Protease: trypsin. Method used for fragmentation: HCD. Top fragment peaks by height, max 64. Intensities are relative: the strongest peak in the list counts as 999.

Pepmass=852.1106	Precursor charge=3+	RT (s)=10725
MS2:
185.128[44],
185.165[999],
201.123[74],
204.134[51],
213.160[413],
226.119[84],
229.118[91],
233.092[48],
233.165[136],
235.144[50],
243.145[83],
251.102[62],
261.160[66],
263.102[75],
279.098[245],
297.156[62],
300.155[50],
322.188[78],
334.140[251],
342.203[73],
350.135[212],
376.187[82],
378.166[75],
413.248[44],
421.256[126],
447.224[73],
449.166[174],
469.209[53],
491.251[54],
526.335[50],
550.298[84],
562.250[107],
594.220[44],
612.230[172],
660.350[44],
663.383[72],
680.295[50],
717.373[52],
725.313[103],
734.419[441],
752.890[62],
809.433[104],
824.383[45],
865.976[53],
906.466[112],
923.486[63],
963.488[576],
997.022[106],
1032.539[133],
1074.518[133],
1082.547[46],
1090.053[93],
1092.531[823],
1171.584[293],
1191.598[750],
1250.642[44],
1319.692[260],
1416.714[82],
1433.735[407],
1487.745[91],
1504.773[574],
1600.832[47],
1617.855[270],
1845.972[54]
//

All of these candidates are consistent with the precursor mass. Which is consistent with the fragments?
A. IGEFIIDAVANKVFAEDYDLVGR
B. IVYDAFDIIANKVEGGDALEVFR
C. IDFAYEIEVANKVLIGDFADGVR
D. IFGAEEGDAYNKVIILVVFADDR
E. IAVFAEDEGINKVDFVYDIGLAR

B (IVYDAFDIIANKVEGGDALEVFR). In terms of matched b and y ions, the counts are 2 for A, 27 for B, 4 for C, 1 for D and 1 for E.

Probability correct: 99%
Peak annotations:
| m/z | ion |
|---|---|
| 185.128 | internal IA |
| 185.165 | a2 |
| 201.123 | internal DI-CO |
| 213.160 | b2 |
| 229.118 | internal DI |
| 243.145 | internal NK |
| 251.102 | internal YD-CO |
| 263.102 | internal FD |
| 279.098 | internal YD |
| 300.155 | internal DAL |
| 322.188 | y2 |
| 334.140 | internal DAF |
| 342.203 | internal DII |
| 350.135 | internal YDA |
| 376.187 | internal FDI |
| 378.166 | internal VYD |
| 413.248 | internal ANKV |
| 421.256 | y3 |
| 447.224 | internal AFDI |
| 449.166 | internal DAFD |
| 491.251 | b4 |
| 550.298 | y4 |
| 660.350 | y12++ |
| 663.383 | y5 |
| 717.373 | y13++ |
| 734.419 | y6 |
| 752.890 | y14++ |
| 809.433 | y15++ |
| 824.383 | b7 |
| 865.976 | y16++ |
| 906.466 | y8 |
| 923.486 | y17++ |
| 963.488 | y9 |
| 997.022 | y18++ |
| 1032.539 | y19++ |
| 1074.518 | y10-H2O |
| 1090.053 | y20++ |
| 1092.531 | y10 |
| 1171.584 | y21++ |
| 1191.598 | y11 |
| 1319.692 | y12 |
| 1416.714 | y13-NH3 |
| 1433.735 | y13 |
| 1487.745 | y14-NH3 |
| 1504.773 | y14 |
| 1600.832 | y15-NH3 |
| 1617.855 | y15 |
| 1845.972 | y17 |